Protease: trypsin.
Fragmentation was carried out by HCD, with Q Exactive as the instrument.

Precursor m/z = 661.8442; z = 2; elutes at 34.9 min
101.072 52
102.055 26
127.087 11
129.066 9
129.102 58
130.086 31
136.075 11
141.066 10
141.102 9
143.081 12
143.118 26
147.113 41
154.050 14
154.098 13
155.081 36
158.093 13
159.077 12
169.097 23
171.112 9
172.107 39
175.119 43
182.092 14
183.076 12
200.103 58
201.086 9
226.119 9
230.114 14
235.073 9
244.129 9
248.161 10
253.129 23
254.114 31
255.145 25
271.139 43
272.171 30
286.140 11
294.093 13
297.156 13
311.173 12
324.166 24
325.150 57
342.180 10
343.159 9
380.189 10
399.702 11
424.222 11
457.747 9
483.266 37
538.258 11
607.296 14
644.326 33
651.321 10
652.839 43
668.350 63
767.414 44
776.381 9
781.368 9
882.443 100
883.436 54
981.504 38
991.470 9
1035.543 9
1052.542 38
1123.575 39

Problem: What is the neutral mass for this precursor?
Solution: A neutral mass of 1321.674 Da follows from (m/z − 1.00728) × 2.

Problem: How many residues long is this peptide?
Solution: 13 residues long.

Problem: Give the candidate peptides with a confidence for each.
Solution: QAAAVDVGQPNPR
Certainty: secure

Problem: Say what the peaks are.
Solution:
175.119 → y1
272.171 → y2
483.266 → y4
668.350 → y6
767.414 → y7
882.443 → y8
981.504 → y9
1052.542 → y10
1123.575 → y11
200.103 → b2
271.139 → b3
342.180 → b4
158.093 → y1-17
255.145 → y2-17
651.321 → y6-17
182.092 → b2-18
183.076 → b2-17
253.129 → b3-18
254.114 → b3-17
324.166 → b4-18
325.150 → b4-17
424.222 → b5-17
538.258 → b6-18
101.072 → a1
172.107 → a2
652.839 → precursor-18^2+
143.081 → internal AA
143.118 → internal AV-28
171.112 → internal AV
226.119 → internal QP
286.140 → internal AVD